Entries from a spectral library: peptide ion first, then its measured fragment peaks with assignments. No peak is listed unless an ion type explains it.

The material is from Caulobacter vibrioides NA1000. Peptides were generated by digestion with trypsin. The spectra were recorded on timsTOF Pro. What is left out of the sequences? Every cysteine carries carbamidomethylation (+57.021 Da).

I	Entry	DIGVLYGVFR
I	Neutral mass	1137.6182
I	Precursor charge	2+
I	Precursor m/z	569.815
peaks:
	(201.121 3) [a2]
	(229.115 3) [b2]
	(268.127 4) [b3-H2O]
	(286.138 18) [b3]
	(305.161 18) [y2-NH3]
	(357.214 9) [a4]
	(385.205 22) [b4]
	(478.276 41) [y4]
	(498.296 6) [b5]
	(560.811 3) [p-H2O²⁺]
	(624.315 5) [y5-NH3]
	(641.342 82) [y5]
	(737.410 2) [y6-NH3]
	(754.421 89) [y6]
	(853.496 9) [y7]
	(910.516 100) [y8]
$$$$
Certainty: confident